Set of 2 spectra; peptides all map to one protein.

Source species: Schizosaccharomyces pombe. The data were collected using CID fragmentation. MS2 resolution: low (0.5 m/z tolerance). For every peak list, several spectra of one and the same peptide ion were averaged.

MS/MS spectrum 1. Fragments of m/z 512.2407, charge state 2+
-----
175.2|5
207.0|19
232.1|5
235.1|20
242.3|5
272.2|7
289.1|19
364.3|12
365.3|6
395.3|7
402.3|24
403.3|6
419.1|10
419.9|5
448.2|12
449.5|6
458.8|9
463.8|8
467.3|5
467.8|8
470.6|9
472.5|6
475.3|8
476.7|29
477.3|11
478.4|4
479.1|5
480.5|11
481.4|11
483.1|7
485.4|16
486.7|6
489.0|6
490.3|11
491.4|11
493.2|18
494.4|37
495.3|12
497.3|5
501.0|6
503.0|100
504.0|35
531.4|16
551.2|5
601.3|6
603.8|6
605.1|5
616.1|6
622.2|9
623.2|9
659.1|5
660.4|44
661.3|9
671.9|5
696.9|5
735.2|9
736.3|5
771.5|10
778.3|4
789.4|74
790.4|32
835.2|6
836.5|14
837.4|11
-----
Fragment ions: 175.2 = y1, 235.1 = b2, 272.2 = y2-NH3, 289.1 = y2, 364.3 = b3, 395.3 = y6++, 402.3 = y3, 403.3 = y3 13C, 475.3 = b4-H2O, 476.7 = y7++, 493.2 = b4, 503.0 = parent-H2O++, 531.4 = y4, 622.2 = b5, 660.4 = y5, 661.3 = y5 13C, 789.4 = y6, 790.4 = y6 13C
ID: AYEEEINR (0.99)

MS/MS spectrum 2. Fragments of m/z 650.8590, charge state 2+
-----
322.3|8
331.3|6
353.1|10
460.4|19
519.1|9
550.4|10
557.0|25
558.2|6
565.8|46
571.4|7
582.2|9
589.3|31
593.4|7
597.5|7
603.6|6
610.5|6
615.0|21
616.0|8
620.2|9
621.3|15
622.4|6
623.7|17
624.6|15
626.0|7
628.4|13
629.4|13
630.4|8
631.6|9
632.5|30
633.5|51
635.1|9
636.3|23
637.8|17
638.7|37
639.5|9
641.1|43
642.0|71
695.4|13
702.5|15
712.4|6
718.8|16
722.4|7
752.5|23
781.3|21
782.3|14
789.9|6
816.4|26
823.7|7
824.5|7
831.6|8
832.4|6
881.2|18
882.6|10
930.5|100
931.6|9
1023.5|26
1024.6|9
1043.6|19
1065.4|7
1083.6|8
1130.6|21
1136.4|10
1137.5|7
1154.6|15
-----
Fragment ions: 331.3 = y3, 460.4 = y4, 565.8 = y10++, 582.2 = b6-NH3, 589.3 = y5, 642.0 = parent-H2O++, 695.4 = b7-NH3, 702.5 = y6, 712.4 = b7, 816.4 = y7, 930.5 = y8, 931.6 = y8 13C, 1043.6 = y9, 1083.6 = b10, 1130.6 = y10, 1154.6 = b11
ID: GLSINNLEELAK (0.99)

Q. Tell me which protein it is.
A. Putative transcription initiation factor TFIID 111 kDa subunit (SPAC2G11.14, Q09813).

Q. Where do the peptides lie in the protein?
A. AYEEEINR (791-798), GLSINNLEELAK (806-817).

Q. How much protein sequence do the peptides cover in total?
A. 2% of the protein: 20 of 979 residues.